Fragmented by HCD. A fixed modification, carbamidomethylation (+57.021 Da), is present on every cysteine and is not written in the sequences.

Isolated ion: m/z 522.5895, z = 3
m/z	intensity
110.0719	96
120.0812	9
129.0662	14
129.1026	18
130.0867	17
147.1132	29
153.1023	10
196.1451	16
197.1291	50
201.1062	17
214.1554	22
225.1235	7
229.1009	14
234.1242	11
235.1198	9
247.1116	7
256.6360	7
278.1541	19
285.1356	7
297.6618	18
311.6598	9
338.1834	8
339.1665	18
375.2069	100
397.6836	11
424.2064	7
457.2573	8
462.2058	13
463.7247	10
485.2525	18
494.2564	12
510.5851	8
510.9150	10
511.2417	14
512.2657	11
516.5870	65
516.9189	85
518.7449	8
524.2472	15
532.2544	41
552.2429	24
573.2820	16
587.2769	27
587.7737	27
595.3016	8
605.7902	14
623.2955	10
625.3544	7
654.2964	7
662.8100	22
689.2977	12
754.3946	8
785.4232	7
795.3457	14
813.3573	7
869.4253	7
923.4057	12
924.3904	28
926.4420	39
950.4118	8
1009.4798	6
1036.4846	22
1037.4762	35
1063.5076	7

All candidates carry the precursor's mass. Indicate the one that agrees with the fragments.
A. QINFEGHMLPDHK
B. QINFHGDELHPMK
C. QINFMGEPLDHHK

B fits best.

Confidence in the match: 99%
What each peak is:
110.07 imm H
120.08 imm F
129.10 y(1)-H2O
130.09 y(1)-NH3
147.11 y(1)
201.11 internal-PM-CO
214.16 a(2)
225.12 b(2)-NH3
229.10 internal-PM
235.12 internal-HP
256.64 y(4)(2+)
278.15 y(2)
285.14 internal-FH
311.66 b(5)-H2O(2+)
338.18 b(3)-H2O
339.17 b(3)-NH3
375.21 y(3)
397.68 b(7)-H2O(2+)
462.21 b(8)-H2O(2+)
463.72 y(8)(2+)
485.25 b(4)-H2O
494.26 y(4)-H2O
512.27 y(4)
516.59 prec-H2O(3+)
516.92 prec-NH3(3+)
518.74 b(9)-H2O(2+)
532.25 y(9)(2+)
587.28 b(10)-H2O(2+)
587.77 b(10)-NH3(2+)
605.79 y(10)(2+)
623.30 b(5)-NH3
625.35 y(5)
654.30 y(11)-NH3(2+)
662.81 y(11)(2+)
754.39 y(6)
795.35 b(7)-NH3
869.43 y(7)
923.41 b(8)-H2O
924.39 b(8)-NH3
926.44 y(8)
1036.48 b(9)-H2O
1037.48 b(9)-NH3
1063.51 y(9)